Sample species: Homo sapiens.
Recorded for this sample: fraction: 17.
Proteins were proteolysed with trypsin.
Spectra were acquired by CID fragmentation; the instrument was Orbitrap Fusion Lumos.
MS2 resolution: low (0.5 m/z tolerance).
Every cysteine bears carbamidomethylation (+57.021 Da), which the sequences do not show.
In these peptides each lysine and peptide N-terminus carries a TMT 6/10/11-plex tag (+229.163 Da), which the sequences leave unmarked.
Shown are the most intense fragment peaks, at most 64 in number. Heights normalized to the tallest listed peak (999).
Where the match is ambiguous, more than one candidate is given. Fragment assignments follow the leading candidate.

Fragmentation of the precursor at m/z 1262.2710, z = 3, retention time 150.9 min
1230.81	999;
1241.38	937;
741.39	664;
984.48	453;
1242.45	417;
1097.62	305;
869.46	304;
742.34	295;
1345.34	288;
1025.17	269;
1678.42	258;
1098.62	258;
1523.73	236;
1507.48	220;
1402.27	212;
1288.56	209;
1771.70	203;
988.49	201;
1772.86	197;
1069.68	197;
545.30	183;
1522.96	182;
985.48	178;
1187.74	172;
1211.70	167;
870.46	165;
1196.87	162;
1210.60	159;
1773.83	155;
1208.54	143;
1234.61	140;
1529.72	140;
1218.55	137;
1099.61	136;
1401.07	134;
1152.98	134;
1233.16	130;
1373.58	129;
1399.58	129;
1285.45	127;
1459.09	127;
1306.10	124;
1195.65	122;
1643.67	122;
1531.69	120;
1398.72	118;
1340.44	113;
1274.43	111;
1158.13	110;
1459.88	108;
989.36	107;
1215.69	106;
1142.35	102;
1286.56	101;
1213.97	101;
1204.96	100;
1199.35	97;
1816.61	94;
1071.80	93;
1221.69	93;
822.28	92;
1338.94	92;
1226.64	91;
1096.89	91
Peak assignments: y4 (545.30); y6 (741.39); y7 (869.46); y8 (984.48); y9 (1097.62); y10 (1210.60); y11 (1373.58); b7 (988.49); b10 (1285.45); b11 (1398.72); b12 (1529.72); b14 (1771.70); b16(2+) (1025.17); b20(2+) (1288.56); b22(2+) (1401.07); b24(2+) (1522.96); y6 13C (742.34); y7 13C (870.46); y8 13C (985.48); b7 13C (989.36); y9 13C (1098.62); b10 13C (1286.56); b14 13C (1772.86)
Possible peptides: {"MPGQTEDPAELMLENYDTM(ox)YLLDQPVLEQR": "90%"}
Modified residues: oxidation on M19; Chemical formula: C161[13C]4H259N38[15N]O56S3; Error: +0.7 ppm; Bonds covered: 13 of 29; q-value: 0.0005; From protein: Ribosomal biogenesis protein LAS1L (LAS1L, Q9Y4W2); Position in protein: 655-684; Precursor neutral mass: 3783.791 Da